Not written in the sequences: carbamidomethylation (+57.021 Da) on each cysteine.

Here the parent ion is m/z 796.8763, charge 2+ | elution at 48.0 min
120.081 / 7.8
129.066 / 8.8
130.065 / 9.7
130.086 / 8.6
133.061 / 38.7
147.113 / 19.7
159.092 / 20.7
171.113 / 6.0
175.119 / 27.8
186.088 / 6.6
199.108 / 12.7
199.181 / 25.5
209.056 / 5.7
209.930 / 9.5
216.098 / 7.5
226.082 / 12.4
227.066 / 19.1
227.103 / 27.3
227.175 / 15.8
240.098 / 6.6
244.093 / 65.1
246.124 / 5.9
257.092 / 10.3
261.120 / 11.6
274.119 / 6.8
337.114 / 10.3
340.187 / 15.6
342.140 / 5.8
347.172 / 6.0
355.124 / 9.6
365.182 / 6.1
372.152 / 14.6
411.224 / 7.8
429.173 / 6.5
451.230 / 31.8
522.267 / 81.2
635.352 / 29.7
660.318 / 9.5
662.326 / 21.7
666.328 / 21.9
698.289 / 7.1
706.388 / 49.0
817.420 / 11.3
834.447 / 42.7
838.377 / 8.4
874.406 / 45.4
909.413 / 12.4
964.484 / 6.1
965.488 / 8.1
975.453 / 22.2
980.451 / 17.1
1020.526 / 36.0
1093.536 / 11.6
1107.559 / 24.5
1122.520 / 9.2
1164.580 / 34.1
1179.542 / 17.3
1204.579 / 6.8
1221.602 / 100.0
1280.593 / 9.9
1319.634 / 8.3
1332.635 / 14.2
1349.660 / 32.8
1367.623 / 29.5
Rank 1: DQQGGSWQAIAFER - 99%
Calculated mass: 1591.7379 Da; Explained intensity: 59%; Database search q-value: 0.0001; Taxon: Synechocystis sp.; Stretches of unproven order: D1-Q2, F12-E13
Fragment annotation:
120.081 / 7.8 = imm F
129.066 / 8.8 = unknown
130.065 / 9.7 = unknown
130.086 / 8.6 = unknown
133.061 / 38.7 = unknown
147.113 / 19.7 = unknown
159.092 / 20.7 = imm W
171.113 / 6.0 = unknown
175.119 / 27.8 = y1
186.088 / 6.6 = internal-QG
199.108 / 12.7 = unknown
199.181 / 25.5 = unknown
209.056 / 5.7 = unknown
209.930 / 9.5 = unknown
216.098 / 7.5 = a2
226.082 / 12.4 = b2-H2O
227.066 / 19.1 = b2-NH3
227.103 / 27.3 = unknown
227.175 / 15.8 = unknown
240.098 / 6.6 = unknown
244.093 / 65.1 = b2
246.124 / 5.9 = internal-SW-CO
257.092 / 10.3 = unknown
261.120 / 11.6 = unknown
274.119 / 6.8 = internal-SW
337.114 / 10.3 = unknown
340.187 / 15.6 = unknown
342.140 / 5.8 = unknown
347.172 / 6.0 = unknown
355.124 / 9.6 = b3-NH3
365.182 / 6.1 = unknown
372.152 / 14.6 = b3
411.224 / 7.8 = unknown
429.173 / 6.5 = b4
451.230 / 31.8 = y3
522.267 / 81.2 = y4
635.352 / 29.7 = y5
660.318 / 9.5 = unknown
662.326 / 21.7 = unknown
666.328 / 21.9 = y12-H2O++
698.289 / 7.1 = unknown
706.388 / 49.0 = y6
817.420 / 11.3 = y7-NH3
834.447 / 42.7 = y7
838.377 / 8.4 = unknown
874.406 / 45.4 = unknown
909.413 / 12.4 = unknown
964.484 / 6.1 = unknown
965.488 / 8.1 = unknown
975.453 / 22.2 = unknown
980.451 / 17.1 = unknown
1020.526 / 36.0 = y8
1093.536 / 11.6 = unknown
1107.559 / 24.5 = y9
1122.520 / 9.2 = unknown
1164.580 / 34.1 = y10
1179.542 / 17.3 = unknown
1204.579 / 6.8 = y11-NH3
1221.602 / 100.0 = y11
1280.593 / 9.9 = unknown
1319.634 / 8.3 = unknown
1332.635 / 14.2 = y12-NH3
1349.660 / 32.8 = y12
1367.623 / 29.5 = unknown

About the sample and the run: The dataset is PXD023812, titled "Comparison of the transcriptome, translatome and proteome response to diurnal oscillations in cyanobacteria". The biological source of the sample is Synechocystis sp. PCC 6803 substr. GT-I. Recorded for this sample: strain: PCC 6803 substrain GT-I; material: cells; medium: BG-11; setting: turbidostat photobioreactor, artificial day-night light regime, 7% CO2. Protease: trypsin. Peptides were fragmented with HCD and the spectra were recorded on Q Exactive HF.